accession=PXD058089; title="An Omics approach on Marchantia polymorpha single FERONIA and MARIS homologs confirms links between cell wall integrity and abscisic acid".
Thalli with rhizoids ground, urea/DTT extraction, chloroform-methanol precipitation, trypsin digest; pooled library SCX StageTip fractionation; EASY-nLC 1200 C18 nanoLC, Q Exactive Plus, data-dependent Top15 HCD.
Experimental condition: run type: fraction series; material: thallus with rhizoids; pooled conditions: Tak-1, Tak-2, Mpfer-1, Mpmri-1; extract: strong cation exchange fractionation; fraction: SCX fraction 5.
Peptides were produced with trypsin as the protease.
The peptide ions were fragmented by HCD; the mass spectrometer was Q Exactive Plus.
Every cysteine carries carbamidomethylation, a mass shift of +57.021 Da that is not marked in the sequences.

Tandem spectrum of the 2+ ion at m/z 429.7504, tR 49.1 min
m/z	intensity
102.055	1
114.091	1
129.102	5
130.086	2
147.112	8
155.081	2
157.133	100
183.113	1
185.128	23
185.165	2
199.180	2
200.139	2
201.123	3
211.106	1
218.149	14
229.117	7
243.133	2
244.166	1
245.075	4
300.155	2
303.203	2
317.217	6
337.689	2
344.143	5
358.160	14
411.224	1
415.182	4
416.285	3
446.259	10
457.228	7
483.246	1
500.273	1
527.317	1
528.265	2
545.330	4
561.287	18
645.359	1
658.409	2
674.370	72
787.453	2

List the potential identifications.
AILDEVAK, probability 99%

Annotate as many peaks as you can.
Imm-E	102.055
y1-H2O	129.102
y1-NH3	130.086
y1	147.112
a2	157.133
b2	185.128
y2-H2O	200.139
y2-NH3	201.123
y2	218.149
int LD	229.117
int DE	245.075
int EVA	300.155
y3	317.217
y6²⁺	337.689
int DEV	344.143
int LDE	358.160
int DEVA	415.182
y4	446.259
int LDEV	457.228
y5	561.287
y6	674.370
y7	787.453
Likely interfering peptide: EALELGVK, 2+, precursor 429.75. Ions: y3 303.203, y4 416.285, y5 545.330, y6 658.409